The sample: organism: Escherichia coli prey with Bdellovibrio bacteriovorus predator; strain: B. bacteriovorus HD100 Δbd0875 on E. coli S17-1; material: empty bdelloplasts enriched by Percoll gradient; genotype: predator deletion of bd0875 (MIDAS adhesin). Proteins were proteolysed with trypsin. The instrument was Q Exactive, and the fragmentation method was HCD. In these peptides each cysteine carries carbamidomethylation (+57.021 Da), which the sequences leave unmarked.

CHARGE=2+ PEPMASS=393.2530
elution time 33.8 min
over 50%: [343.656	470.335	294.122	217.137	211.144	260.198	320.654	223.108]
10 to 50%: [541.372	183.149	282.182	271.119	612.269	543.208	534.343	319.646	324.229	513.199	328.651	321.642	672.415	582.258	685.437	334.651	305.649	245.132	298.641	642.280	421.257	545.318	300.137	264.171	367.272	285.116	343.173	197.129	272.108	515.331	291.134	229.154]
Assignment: LMAPLLK 0.99
PTMs: none
Molecular formula: C37H68N8O8S
Calculated monoisotopic mass: 784.4881 Da
Bond coverage: 4 of 6
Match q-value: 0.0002
Neutral mass: 784.491 Da
Order not shown by the fragments: P4-L5, L6-K7
Peak assignments:
  260.20 y2
  470.34 y4
  541.37 y5
  672.42 y6
  245.13 b2
  217.14 a2
  282.18 internal-APL
  300.14 internal-MAP
  324.23 internal-PLL